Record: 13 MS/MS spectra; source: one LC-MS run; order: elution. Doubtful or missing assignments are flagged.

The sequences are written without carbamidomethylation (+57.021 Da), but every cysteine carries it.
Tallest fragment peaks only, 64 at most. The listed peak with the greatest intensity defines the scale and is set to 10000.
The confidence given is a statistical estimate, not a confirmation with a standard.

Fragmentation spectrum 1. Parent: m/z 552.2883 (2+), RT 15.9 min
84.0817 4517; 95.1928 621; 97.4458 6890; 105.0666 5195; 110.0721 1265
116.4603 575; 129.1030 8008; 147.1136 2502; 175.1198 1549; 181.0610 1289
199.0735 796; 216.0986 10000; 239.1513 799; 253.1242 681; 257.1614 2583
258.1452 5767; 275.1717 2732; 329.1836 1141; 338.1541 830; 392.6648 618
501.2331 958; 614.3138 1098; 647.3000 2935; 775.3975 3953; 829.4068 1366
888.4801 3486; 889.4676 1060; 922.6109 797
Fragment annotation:
| m/z | ion |
|---|---|
| 147.1136 | y1 +K |
| 275.1717 | y2 +Q |
| 647.3000 | y5 +EQD |
| 775.3975 | y6 +K |
| 888.4801 | y7 +L |
| 216.0986 | b2 +SQ |
| 329.1836 | b3 +L |
| 829.4068 | b7 |
| 129.1030 | y1-H2O |
| 257.1614 | y2-H2O |
| 258.1452 | y2-NH3 |
| 501.2331 | y4-NH3 |
| 199.0735 | b2-NH3 |
| 84.0817 | K-NH3 immonium |
Assignment: SQLKEQDQK
Match probability: 99%

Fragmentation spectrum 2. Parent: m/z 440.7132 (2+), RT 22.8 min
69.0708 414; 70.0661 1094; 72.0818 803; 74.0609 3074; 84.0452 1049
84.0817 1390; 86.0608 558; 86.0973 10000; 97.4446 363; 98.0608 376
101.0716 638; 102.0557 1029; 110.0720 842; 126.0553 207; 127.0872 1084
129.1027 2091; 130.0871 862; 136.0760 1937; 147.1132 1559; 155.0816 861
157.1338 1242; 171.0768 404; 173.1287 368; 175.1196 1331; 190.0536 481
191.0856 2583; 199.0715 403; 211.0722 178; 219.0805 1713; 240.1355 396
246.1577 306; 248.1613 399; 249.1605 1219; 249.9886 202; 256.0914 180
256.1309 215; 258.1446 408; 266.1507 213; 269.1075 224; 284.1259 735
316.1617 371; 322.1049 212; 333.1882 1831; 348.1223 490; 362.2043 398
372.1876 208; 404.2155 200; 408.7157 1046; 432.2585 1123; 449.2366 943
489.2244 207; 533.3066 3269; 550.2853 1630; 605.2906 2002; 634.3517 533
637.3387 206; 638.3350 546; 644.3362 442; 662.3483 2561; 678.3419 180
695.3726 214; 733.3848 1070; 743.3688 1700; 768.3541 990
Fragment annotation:
| m/z | ion |
|---|---|
| 175.1196 | y1 +R |
| 246.1577 | y2 +A |
| 333.1882 | y3 +S |
| 432.2585 | y4 +V |
| 533.3066 | y5 +T |
| 662.3483 | y6 +E |
| 733.3848 | y7 +A |
| 219.0805 | b2 +M[Oxidation]A |
| 348.1223 | b3 +E |
| 316.1617 | y3-NH3 |
| 644.3362 | y6-H2O |
| 155.0816 | b2-CH4SO |
| 284.1259 | b3-CH4SO |
| 191.0856 | a2 |
| 408.7157 | prec-CH4SO++ |
| 240.1355 | int. VSA-H2O |
| 258.1446 | int. VSA |
| 72.0818 | V immonium |
| 74.0609 | T immonium |
| 84.0452 | E-H2O immonium |
| 102.0557 | E immonium |
Assignment: M[Oxidation]AETVSAR
Match probability: 99%

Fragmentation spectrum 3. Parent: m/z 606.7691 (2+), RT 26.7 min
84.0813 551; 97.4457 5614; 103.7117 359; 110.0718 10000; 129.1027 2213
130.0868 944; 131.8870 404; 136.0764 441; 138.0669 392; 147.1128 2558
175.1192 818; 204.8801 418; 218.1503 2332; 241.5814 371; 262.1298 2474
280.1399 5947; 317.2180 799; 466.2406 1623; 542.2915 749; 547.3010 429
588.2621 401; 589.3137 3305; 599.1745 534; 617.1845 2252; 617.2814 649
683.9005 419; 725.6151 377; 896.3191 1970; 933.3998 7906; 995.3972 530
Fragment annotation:
| m/z | ion |
|---|---|
| 147.1128 | y1 +K |
| 218.1503 | y2 +A |
| 317.2180 | y3 +V |
| 933.3998 | y8 |
| 280.1399 | b3 +AAH |
| 896.3191 | b8 |
| 995.3972 | b9 +V |
| 129.1027 | y1-H2O |
| 130.0868 | y1-NH3 |
| 262.1298 | b3-H2O |
| 617.1845 | int. PDCED |
| 84.0813 | K-NH3 immonium |
| 110.0718 | H immonium |
Assignment: AAHPDCEDVAK
Match probability: 90%

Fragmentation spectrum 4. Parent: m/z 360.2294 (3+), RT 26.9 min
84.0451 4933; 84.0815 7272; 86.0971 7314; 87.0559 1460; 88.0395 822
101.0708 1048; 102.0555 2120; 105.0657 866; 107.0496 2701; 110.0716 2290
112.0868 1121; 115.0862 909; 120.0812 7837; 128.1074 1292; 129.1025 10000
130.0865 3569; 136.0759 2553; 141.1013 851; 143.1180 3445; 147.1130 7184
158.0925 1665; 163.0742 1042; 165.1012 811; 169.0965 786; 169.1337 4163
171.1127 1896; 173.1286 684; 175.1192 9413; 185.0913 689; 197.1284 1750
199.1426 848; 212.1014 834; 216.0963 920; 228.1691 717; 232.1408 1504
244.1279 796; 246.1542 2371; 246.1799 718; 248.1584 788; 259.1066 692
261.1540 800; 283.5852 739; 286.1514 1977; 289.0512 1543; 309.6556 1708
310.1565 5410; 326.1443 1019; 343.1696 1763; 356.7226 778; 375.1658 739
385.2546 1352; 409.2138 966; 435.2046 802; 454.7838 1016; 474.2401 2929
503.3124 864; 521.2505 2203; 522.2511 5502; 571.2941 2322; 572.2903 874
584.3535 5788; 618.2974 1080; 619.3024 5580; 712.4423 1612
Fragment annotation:
| m/z | ion |
|---|---|
| 147.1130 | y1 +K |
| 584.3535 | y5 |
| 712.4423 | y6 +K |
| 356.7226 | y6++ |
| 454.7838 | y8++ +PV |
| 171.1127 | b2 +VA |
| 129.1025 | y1-H2O |
| 130.0865 | y1-NH3 |
| 143.1180 | a2 |
| 84.0815 | K-NH3 immonium |
| 112.0868 | R-NH3 immonium |
Assignment: VAPVKPSRPK
Match probability: 90%

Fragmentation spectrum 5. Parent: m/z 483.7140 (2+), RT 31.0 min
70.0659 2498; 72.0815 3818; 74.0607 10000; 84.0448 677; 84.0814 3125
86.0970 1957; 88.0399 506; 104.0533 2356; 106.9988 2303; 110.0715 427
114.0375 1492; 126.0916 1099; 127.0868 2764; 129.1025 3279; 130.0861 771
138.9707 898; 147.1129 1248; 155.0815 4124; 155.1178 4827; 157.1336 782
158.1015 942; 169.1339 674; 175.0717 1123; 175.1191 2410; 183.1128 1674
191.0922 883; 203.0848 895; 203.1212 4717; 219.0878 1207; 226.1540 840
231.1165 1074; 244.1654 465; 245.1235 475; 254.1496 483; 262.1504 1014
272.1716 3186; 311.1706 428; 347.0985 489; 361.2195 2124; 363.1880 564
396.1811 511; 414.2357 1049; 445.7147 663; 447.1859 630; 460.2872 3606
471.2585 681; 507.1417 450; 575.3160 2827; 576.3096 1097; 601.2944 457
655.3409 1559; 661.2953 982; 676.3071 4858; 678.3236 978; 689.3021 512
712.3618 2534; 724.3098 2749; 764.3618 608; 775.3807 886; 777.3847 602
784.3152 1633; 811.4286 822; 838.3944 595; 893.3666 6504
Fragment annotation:
| m/z | ion |
|---|---|
| 147.1129 | y1 +K |
| 363.1880 | y3 +SE |
| 576.3096 | y5 +NV |
| 764.3618 | y7 +GM |
| 129.1025 | y1-H2O |
| 130.0861 | y1-NH3 |
| 88.0399 | a1 |
| 175.0717 | a2 |
| 72.0815 | V immonium |
| 84.0448 | E-H2O immonium |
| 84.0814 | K-NH3 immonium |
| 104.0533 | M immonium |
Assignment: DSGMNVSEK
Match probability: 90%

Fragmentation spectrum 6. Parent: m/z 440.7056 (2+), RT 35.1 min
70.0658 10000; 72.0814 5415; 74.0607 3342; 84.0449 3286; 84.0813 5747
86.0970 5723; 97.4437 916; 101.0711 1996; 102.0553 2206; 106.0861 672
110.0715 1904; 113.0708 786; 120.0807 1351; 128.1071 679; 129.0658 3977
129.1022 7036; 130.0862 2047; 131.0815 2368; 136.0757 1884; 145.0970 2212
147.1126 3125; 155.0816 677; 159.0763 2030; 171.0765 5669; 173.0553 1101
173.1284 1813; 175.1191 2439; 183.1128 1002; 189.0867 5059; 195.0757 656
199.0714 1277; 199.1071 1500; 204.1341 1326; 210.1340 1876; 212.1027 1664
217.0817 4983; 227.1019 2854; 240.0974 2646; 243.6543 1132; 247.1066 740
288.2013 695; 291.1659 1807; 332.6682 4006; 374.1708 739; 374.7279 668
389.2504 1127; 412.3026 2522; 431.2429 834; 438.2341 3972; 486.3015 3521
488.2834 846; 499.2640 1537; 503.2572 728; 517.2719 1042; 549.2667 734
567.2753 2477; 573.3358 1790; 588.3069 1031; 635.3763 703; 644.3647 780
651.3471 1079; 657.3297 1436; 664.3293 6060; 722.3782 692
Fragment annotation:
| m/z | ion |
|---|---|
| 147.1126 | y1 +K |
| 204.1341 | y2 +G |
| 291.1659 | y3 +S |
| 438.2341 | y4 +F |
| 567.2753 | y5 +E |
| 664.3293 | y6 +P |
| 332.6682 | y6++ |
| 217.0817 | b2 +TD |
| 129.1022 | y1-H2O |
| 130.0862 | y1-NH3 |
| 549.2667 | y5-H2O |
| 199.0714 | b2-H2O |
| 74.0607 | a1 |
| 189.0867 | a2 |
| 374.1708 | int. PEF |
| 70.0658 | P immonium |
| 84.0449 | E-H2O immonium |
| 84.0813 | K-NH3 immonium |
| 102.0553 | E immonium |
| 120.0807 | F immonium |
Assignment: TDPEFSGK
Match probability: 99%

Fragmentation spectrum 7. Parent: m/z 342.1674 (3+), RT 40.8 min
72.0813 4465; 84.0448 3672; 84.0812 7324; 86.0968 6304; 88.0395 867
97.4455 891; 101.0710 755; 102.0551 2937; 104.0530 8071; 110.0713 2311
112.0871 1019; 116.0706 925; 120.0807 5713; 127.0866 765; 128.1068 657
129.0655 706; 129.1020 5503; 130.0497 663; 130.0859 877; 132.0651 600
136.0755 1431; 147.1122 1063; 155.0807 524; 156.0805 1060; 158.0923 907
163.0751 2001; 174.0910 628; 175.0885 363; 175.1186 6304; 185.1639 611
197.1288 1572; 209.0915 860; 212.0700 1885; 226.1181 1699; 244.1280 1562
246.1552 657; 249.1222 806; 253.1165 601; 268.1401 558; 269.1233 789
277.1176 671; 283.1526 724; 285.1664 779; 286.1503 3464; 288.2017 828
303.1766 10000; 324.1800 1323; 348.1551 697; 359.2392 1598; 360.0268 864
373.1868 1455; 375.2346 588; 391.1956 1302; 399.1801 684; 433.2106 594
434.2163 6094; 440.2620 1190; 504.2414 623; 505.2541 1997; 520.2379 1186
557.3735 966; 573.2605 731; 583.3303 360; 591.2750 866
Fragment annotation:
| m/z | ion |
|---|---|
| 175.1186 | y1 +R |
| 303.1766 | y2 +Q |
| 434.2163 | y3 +M |
| 505.2541 | y4 +A |
| 244.1280 | b2 +DK |
| 391.1956 | b3 +F |
| 520.2379 | b4 +E |
| 591.2750 | b5 +A |
| 158.0923 | y1-NH3 |
| 285.1664 | y2-H2O |
| 286.1503 | y2-NH3 |
| 226.1181 | b2-H2O |
| 373.1868 | b3-H2O |
| 573.2605 | b5-H2O |
| 88.0395 | a1 |
| 249.1222 | int. FE-CO |
| 277.1176 | int. FE |
| 348.1551 | int. FEA |
| 84.0448 | E-H2O immonium |
| 84.0812 | K-NH3 immonium |
| 101.0710 | Q immonium |
| 102.0551 | E immonium |
| 104.0530 | M immonium |
| 112.0871 | R-NH3 immonium |
| 120.0807 | F immonium |
Assignment: DKFEAMQR
Match probability: 99%

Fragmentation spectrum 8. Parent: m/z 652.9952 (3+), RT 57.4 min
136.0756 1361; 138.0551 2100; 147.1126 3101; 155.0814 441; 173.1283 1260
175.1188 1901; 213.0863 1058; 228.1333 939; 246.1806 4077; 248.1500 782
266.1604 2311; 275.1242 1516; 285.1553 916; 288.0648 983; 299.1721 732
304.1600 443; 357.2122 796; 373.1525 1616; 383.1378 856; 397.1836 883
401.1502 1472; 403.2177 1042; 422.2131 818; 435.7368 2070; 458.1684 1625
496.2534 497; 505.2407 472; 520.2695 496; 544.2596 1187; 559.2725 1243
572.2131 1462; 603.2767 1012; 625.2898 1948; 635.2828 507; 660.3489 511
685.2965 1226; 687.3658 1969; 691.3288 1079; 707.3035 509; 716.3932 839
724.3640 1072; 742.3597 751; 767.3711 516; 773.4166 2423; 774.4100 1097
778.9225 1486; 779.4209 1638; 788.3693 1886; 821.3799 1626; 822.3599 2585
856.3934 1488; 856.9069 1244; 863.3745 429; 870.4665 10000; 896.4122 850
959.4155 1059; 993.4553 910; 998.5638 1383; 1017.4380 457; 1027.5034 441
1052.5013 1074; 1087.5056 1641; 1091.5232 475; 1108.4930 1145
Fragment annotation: none
Assignment: unidentified

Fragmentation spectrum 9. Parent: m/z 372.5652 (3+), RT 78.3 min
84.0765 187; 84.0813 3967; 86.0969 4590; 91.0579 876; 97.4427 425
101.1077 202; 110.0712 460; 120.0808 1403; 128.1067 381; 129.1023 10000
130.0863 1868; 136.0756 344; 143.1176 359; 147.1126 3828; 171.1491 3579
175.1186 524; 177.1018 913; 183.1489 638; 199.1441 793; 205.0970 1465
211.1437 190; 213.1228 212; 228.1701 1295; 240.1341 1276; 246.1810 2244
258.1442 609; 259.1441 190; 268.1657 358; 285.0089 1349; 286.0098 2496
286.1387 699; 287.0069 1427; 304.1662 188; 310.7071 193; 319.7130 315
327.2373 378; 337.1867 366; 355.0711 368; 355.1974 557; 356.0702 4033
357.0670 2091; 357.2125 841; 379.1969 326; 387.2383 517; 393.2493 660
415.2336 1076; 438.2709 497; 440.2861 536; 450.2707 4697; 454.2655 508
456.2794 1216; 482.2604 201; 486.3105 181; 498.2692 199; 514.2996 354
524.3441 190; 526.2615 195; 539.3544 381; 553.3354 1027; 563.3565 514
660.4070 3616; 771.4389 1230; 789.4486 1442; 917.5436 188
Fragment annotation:
| m/z | ion |
|---|---|
| 147.1126 | y1 +K |
| 246.1810 | y2 +V |
| 393.2493 | y3 +F |
| 450.2707 | y4 +G |
| 563.3565 | y5 +L |
| 660.4070 | y6 +P |
| 789.4486 | y7 +E |
| 917.5436 | y8 +K |
| 199.1441 | b2 +VV |
| 327.2373 | b3 +K |
| 456.2794 | b4 +E |
| 553.3354 | b5 +P |
| 129.1023 | y1-H2O |
| 130.0863 | y1-NH3 |
| 228.1701 | y2-H2O |
| 771.4389 | y7-H2O |
| 438.2709 | b4-H2O |
| 268.1657 | b5-H2O++ |
| 171.1491 | a2 |
| 177.1018 | int. GF-CO |
| 183.1489 | int. PL-CO |
| 205.0970 | int. GF |
| 211.1437 | int. PL |
| 240.1341 | int. KE-H2O |
| 258.1442 | int. KE |
| 304.1662 | int. GFV |
| 337.1867 | int. KEP-H2O |
| 355.1974 | int. KEP |
| 357.2125 | int. VKE |
| 415.2336 | int. PLGF |
| 454.2655 | int. VKEP |
| 514.2996 | int. PLGFV |
| 84.0813 | K-NH3 immonium |
| 86.0969 | L/I immonium |
| 101.1077 | K immonium |
| 120.0808 | F immonium |
Assignment: VVKEPLGFVK
Match probability: 99%

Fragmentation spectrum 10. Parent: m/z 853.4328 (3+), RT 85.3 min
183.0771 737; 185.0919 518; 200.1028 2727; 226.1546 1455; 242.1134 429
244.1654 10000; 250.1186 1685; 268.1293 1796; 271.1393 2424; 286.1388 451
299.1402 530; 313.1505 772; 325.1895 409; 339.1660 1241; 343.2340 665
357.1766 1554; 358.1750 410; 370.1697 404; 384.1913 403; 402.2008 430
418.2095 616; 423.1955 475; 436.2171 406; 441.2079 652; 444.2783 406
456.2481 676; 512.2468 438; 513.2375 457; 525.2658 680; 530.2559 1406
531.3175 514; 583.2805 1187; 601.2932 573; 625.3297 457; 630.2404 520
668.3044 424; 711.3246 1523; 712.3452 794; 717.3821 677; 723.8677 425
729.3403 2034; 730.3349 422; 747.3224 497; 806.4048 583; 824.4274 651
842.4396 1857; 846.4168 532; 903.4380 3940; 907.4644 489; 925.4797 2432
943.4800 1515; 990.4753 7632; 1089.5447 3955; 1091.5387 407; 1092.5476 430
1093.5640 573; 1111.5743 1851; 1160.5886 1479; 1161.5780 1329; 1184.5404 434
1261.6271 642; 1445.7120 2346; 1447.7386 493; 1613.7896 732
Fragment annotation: none
Assignment: no reliable match

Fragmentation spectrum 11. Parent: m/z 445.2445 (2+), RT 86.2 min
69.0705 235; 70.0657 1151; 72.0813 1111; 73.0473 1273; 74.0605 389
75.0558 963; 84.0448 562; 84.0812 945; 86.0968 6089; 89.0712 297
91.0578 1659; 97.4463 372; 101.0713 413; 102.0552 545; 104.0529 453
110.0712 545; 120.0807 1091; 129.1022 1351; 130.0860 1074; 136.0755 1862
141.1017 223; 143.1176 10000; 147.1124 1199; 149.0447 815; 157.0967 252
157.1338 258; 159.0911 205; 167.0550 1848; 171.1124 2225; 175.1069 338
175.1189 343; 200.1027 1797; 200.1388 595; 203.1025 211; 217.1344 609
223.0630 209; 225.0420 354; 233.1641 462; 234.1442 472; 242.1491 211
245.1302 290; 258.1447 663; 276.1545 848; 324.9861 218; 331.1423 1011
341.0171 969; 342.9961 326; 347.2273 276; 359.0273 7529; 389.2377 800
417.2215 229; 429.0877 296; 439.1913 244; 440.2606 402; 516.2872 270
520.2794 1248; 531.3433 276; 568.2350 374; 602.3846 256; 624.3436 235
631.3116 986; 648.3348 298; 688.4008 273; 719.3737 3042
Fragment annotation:
| m/z | ion |
|---|---|
| 147.1124 | y1 +K |
| 276.1545 | y2 +E |
| 389.2377 | y3 +L |
| 520.2794 | y4 +M |
| 648.3348 | y5 +Q |
| 719.3737 | y6 +A |
| 171.1124 | b2 +GI |
| 242.1491 | b3 +A |
| 129.1022 | y1-H2O |
| 130.0860 | y1-NH3 |
| 258.1447 | y2-H2O |
| 631.3116 | y5-NH3 |
| 143.1176 | a2 |
| 200.1027 | int. AQ |
| 217.1344 | int. ML-CO |
| 245.1302 | int. ML |
| 331.1423 | int. AQM |
| 84.0448 | E-H2O immonium |
| 84.0812 | K-NH3 immonium |
| 86.0968 | L/I immonium |
| 101.0713 | Q immonium |
| 102.0552 | E immonium |
| 104.0529 | M immonium |
Assignment: GIAQMLEK
Match probability: 99%

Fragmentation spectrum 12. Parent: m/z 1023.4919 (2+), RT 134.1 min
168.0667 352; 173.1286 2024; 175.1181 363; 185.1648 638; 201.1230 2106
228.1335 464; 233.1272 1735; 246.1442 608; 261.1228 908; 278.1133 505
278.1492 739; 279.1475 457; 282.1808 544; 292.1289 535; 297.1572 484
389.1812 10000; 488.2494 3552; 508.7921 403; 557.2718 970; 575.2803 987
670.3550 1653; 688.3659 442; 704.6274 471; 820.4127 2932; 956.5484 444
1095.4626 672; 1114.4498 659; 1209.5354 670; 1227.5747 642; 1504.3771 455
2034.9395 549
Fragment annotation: none
Assignment: unassigned

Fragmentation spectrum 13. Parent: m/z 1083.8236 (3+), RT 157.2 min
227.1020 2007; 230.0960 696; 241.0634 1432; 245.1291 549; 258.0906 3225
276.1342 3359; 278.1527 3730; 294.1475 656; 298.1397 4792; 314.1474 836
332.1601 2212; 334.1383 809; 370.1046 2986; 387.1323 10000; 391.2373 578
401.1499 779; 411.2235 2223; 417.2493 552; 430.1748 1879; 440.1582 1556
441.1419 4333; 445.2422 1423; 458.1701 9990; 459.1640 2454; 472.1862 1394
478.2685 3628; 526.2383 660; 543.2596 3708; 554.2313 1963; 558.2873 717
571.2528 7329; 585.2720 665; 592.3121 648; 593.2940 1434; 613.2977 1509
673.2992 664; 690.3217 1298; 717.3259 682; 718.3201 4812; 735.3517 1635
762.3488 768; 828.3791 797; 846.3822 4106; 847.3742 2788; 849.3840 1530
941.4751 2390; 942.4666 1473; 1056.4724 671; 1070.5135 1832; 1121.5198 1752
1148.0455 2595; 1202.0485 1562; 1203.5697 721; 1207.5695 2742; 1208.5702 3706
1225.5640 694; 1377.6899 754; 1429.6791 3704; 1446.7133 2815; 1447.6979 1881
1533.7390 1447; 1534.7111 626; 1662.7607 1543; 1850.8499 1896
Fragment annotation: none
Assignment: unidentified

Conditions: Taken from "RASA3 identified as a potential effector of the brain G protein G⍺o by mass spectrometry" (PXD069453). The specimen is from Mus musculus. Sample details: material: whole brain lysate immunoprecipitate; treatment: anti-Gαo IP, GTPγS; dose: 100 µM nucleotide; extract: gel plug in-gel tryptic digest. Proteins were proteolysed with trypsin. Measured on Q Exactive Plus (HCD).